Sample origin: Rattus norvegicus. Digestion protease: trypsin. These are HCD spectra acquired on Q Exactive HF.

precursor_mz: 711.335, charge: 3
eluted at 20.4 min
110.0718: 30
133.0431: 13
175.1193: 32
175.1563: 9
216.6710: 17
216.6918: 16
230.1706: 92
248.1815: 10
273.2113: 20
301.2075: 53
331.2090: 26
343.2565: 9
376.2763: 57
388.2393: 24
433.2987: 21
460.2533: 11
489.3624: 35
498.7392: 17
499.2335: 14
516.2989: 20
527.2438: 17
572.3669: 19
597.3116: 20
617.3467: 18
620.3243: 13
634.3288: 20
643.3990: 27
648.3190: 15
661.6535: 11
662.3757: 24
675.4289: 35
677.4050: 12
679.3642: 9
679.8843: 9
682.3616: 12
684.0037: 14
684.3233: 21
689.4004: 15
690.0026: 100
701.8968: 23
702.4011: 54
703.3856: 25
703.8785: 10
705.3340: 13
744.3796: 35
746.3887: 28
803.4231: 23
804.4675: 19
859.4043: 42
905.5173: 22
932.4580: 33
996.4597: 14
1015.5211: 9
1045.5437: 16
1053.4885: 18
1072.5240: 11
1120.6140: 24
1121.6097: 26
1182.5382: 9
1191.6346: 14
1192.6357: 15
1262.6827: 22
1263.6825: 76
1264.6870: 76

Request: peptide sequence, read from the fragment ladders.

Given a precursor m/z of 711.335 and a charge of 3+, the neutral mass equals 2130.983 Da.

The y series goes from the C-terminus, and its starting value is water plus a proton (19.018):
y1 175.1193: +156.1015 = R
y 331.2090: +156.0897 = a gap, perhaps R, or G + V
y 460.2533: +129.0443 = E
y 597.3116: +137.0583 = H
y 744.3796: +147.0680 = F
y 859.4043: +115.0247 = D
y 996.4597: +137.0554 = H
y 1053.4885: +57.0288 = G
y 1182.5382: +129.0497 = E
Subtracting the last y ion from MH+: 949.45 = a gap, left open

b ions, from the N-terminus, starting at a proton (1.007):
b1 343.2565: +342.2492 = L/I with the terminal +229.16
b3 572.3669: +229.1104 = a gap, perhaps Q + T
b4 643.3990: +71.0321 = A
b5 803.4231: +160.0241 = C(+57.02)

The complement of y 1182.5382 lies 147.04 from b 803.4231: M(+15.99)

So far the sequence reads (+229.16)-L<gap 229.1104>AC(+57.02)M(+15.99)EGHDFHE<gap 156.0897>R, with masses in place of the unread parts. L is written for L/I.

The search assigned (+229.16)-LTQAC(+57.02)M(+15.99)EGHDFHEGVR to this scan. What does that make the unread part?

229.1104 Da is TQ, whose residues add up to 229.106.
156.0897 Da is GV, whose residues add up to 156.090.
Total: 2130.978 Da calculated, 2130.983 Da from the precursor.

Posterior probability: 0.99
Ions assigned: precursor-CH4SO 3+ 690.0026; tag ion 230.1706; y7 859.4043; y6 744.3796; b6-H2O 932.4580; y1 175.1193; imm. H 110.0718; b4 643.3990; y3 331.2090; b5 803.4231; y5 597.3116; b3 572.3669; y9 1053.4885; y8 2+ 498.7392; y9 2+ 527.2438; y8 996.4597; imm. C(cam) 133.0431; precursor-H2O 3+ 705.3340; y4 460.2533; b1 343.2565; y10 1182.5382